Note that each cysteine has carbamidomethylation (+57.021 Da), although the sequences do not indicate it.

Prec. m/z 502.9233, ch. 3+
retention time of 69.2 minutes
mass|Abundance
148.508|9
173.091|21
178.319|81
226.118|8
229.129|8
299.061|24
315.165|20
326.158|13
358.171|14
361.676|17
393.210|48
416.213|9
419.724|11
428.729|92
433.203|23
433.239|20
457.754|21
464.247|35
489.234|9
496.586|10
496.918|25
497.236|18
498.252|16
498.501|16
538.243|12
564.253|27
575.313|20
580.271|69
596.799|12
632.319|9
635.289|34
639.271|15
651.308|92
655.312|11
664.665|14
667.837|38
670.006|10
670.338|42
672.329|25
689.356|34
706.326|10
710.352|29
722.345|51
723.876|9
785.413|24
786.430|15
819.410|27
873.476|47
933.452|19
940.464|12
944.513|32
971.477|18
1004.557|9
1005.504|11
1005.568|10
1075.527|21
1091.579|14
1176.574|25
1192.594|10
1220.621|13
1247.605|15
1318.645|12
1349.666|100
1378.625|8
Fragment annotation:
173.091  b2
226.118  b3-18
315.165  b4
326.158  y5^2
358.171  int TAAN
361.676  y6^2
416.213  b5
433.203  y3
433.239  c5
496.918  precursor-18^3
564.253  z4
575.313  c7
580.271  y4
596.799  y11^2
632.319  y12^2
635.289  z5
651.308  y5
667.837  y13^2
672.329  b8
689.356  c8
706.326  z6
710.352  z14^2
722.345  y6
785.413  b9
819.410  z7
873.476  c10
933.452  z8
944.513  c11
1005.504  z9+1
1075.527  z10
1091.579  c12
1176.574  z11
1192.594  y11
1220.621  c13
1247.605  z12
1318.645  z13
1349.666  c14
Likeliest peptide: ATAATAANLAAFEER
Certainty: high
Mods: none
Monoisotopic mass: 1505.7474 Da
Error: +0.4 ppm
Backbone bonds with an ion: 13 of 14
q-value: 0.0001
Observed mass: 1505.748 Da
Order not shown by the fragments: none

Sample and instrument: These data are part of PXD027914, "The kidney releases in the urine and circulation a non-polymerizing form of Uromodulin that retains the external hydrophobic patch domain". Recorded for this sample: organism: Homo sapiens; method: Orbitrap Fusion Lumos, trypsin digest, EThcD. Protein digestion was performed with trypsin. The spectra were recorded with EThcD fragmentation.